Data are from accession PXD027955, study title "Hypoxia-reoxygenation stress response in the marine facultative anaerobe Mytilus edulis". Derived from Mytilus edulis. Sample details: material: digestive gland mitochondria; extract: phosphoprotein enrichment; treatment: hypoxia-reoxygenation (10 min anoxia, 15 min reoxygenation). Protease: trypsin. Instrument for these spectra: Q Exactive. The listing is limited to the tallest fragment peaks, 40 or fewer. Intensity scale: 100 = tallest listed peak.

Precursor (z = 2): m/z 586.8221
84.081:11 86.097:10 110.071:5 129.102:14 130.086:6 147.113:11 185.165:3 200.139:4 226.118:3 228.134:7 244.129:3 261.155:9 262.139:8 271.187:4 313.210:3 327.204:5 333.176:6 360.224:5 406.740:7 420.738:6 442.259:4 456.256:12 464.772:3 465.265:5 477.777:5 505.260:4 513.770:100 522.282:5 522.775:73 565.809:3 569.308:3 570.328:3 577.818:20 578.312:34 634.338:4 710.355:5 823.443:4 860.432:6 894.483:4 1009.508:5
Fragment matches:
147.11 y1+ +K
262.14 y2+ +D
333.18 y3+ +A
634.34 y6+ +TSL
860.43 y8+ +PE
313.21 b2+ +RR
420.74 b7++
456.26 b8++ +A
513.77 b9++ +D
129.10 y1-H2O+
130.09 y1-NH3+
244.13 y2-H2O+
522.28 b4-NH3+
710.36 b6-NH3+
823.44 b7-NH3+
894.48 b8-NH3+
1009.51 b9-NH3+
505.26 b9-NH3++
577.82 parent-H2O++
578.31 parent-NH3++
84.08 K-NH3 immonium
86.10 L/I immonium
Plausible peptides: {"RRPETSLADK": "almost certain"}
Modified residues: none
Explained intensity: 65%
Cleavages seen: 5 of 9
Protein match: SHSP domain-containing protein (MEDL_36713, A0A8S3SYN5)
Location: 53-62
Taxon: Mytilus edulis
Neutral mass: 1171.630 Da